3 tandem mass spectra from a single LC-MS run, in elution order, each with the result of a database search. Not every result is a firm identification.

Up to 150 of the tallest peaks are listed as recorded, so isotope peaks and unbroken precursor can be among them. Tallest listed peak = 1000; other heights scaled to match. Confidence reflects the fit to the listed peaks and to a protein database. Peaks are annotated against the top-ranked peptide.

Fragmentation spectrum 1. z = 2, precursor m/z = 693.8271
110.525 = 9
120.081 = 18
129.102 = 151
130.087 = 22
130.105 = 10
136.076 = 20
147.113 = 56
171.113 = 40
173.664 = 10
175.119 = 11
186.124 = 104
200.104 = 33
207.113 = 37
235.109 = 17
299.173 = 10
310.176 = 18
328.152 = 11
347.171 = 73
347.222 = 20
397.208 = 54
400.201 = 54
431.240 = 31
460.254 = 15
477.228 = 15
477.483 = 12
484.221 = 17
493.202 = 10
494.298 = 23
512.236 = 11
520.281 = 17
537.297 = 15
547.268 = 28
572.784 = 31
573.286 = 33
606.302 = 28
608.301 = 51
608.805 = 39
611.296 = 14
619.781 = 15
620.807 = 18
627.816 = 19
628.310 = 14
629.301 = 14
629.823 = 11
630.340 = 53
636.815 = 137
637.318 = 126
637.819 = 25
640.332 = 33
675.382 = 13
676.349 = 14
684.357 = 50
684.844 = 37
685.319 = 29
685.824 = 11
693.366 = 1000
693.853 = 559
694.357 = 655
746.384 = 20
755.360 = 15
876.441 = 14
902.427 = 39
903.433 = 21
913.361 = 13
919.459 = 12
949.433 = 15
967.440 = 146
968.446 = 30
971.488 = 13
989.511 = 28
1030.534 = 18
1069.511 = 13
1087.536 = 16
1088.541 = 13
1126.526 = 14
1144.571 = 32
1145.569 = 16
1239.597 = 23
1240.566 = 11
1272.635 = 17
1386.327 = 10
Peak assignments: none
Call: none found
A peptide near this m/z would explain some peaks: IGAGGKFDKDSYK [z=2] - y1 147.113, b2 171.113, b4 299.173, y2 310.176, y3 397.208, y4 512.236, y5 640.332, b8 746.384, y6 755.360, y7 902.427, b10 989.511, y9 1087.536, y10 1144.571, b12 1239.597

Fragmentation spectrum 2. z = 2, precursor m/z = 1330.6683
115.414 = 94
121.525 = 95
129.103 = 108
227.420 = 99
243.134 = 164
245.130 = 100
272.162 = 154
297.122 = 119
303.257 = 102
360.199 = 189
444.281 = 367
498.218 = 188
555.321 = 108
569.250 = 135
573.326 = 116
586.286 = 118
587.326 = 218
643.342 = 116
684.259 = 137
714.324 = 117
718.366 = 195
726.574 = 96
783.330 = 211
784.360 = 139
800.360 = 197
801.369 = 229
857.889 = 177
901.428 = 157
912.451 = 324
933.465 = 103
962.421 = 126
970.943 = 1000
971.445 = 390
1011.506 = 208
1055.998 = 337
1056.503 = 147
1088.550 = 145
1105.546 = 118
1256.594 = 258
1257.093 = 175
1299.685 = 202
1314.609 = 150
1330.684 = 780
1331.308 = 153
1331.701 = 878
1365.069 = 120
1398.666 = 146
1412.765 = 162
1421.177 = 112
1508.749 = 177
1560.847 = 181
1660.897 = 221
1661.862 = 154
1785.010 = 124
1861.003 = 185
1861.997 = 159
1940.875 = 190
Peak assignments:
444.281  y4
573.326  y5 +E
1299.685  y11
1412.765  y12 +L
1660.897  y14 +TF
1861.003  y16 +TV
800.360  b8
129.103  y1-H2O
555.321  y5-H2O
684.259  b7-NH3
783.330  b8-NH3
245.130  a3
1330.684  p^2+
1861.997  y16 M+1
Call: SNAEANNVTVTFLEQNILEEPSLK [90%]

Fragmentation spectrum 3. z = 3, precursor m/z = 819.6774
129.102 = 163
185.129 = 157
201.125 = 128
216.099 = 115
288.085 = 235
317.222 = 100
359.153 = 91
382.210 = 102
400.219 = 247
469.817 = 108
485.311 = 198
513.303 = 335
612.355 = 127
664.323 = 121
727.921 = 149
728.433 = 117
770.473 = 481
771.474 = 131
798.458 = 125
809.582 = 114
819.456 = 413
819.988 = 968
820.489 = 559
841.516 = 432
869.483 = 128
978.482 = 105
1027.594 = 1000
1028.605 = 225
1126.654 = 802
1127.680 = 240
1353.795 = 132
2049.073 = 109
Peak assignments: none
Call: unassigned

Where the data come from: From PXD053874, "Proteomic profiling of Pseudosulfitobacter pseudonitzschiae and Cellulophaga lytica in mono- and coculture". The study covers Cellulophaga lytica and Pseudosulfitobacter pseudonitzschiae. Conditions of this sample: material: cells from agar colonies; medium: RMAR agar (1.2% agar). Proteolysis was carried out with trypsin. The spectra come from Orbitrap Exploris 480, and fragmentation was by HCD.